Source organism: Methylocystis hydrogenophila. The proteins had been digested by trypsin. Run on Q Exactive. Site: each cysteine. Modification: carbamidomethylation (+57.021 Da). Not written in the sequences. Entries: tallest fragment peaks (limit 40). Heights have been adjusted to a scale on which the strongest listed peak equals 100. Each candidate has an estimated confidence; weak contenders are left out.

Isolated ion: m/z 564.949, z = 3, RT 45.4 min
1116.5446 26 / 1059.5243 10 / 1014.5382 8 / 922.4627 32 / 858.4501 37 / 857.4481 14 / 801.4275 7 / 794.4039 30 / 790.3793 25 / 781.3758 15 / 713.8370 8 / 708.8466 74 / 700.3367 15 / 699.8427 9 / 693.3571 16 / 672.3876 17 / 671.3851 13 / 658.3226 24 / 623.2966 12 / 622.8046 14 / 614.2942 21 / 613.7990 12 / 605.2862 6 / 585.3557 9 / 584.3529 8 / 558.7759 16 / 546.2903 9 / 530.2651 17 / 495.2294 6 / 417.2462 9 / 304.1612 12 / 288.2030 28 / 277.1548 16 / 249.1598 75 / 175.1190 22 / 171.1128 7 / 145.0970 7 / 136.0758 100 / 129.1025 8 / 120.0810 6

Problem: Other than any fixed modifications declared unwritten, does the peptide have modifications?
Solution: No.

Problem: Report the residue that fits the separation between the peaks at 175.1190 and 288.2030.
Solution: Delta = 113.0840; match: leucine or isoleucine (L/I) (residue mass 113.0841).

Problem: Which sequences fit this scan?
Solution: LYTAQGHQTFEEIR 99%

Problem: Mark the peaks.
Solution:
* 175.12 = y1
* 288.20 = y2
* 417.25 = y3
* 546.29 = y4
* 693.36 = y5
* 794.40 = y6
* 922.46 = y7
* 1059.52 = y8
* 530.27 = y8²⁺
* 1116.54 = y9
* 558.78 = y9²⁺
* 622.80 = y10²⁺
* 658.32 = y11²⁺
* 708.85 = y12²⁺
* 790.38 = y13²⁺
* 277.15 = b2
* 613.80 = y10-H2O²⁺
* 614.29 = y10-NH3²⁺
* 699.84 = y12-H2O²⁺
* 700.34 = y12-NH3²⁺
* 781.38 = y13-H2O²⁺
* 249.16 = a2
* 120.08 = imm. F
* 136.08 = imm. Y

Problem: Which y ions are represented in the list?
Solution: y1, y2, y3, y4, y5, y6, y7, y8, y9, y10, y11, y12 and y13.

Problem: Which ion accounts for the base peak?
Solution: Assignment for m/z 136.0758: imm. Y, i.e. the immonium ion of tyrosine.